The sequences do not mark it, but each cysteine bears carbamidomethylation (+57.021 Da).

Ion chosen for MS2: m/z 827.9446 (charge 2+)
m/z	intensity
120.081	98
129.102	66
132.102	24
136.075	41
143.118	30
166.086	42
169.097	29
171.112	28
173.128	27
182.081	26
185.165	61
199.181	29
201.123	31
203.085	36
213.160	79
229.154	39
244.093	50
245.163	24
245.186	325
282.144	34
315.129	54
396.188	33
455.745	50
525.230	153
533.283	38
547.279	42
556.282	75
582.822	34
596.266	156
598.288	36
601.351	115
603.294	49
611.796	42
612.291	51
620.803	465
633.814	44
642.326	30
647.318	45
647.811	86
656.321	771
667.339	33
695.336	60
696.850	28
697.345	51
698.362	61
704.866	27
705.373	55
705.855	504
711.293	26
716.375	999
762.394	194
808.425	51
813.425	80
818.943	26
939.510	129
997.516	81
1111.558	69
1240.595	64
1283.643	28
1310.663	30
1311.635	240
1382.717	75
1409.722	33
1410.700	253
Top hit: LSRLMDPPSNEAVLL
ID confidence: 99%
PTMs: none; Molecular formula: C72H123N19O23S; Precursor error: -0.8 ppm; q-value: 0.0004; Protein match: ATP-dependent DNA/RNA helicase DHX36 (DHX36, Q9H2U1); Location: 655-669; Organism: Homo sapiens; Residues whose order the peaks leave open: L1-S2, R3-M5
Labelled peaks:
716.375  b6
656.321  b12^2+
705.855  b13^2+
620.803  b11^2+
245.186  y2
1410.700  b13
1311.635  b12
762.394  b14^2+
596.266  PPSNEA internal
525.230  PPSNE internal
939.510  y9
601.351  b5
647.811  b12-NH3^2+
997.516  b9
813.425  b7
213.160  VL internal
556.282  b10^2+
1382.717  a13
1111.558  b10
1240.595  b11
185.165  VL-CO internal
698.362  b6-H2O
315.129  NEA internal
612.291  b11-NH3^2+
697.345  b13-NH3^2+
244.093  NE internal
455.745  b8^2+
647.318  b12-H2O^2+
547.279  b10-H2O^2+
611.796  b11-H2O^2+
282.144  PPS internal
396.188  PPSN internal
201.123  b2
143.118  AV-CO internal
171.112  AV internal
1283.643  a12
696.850  b13-H2O^2+
173.128  a2
818.943  parent-H2O^2+
132.102  y1

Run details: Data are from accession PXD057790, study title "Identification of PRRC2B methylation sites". The sample comes from Homo sapiens. Conditions of this sample: strain: HEK 293T; extract: chymotrypsin digest. The digesting enzyme was chymotrypsin. Instrument and fragmentation method: Q Exactive, HCD.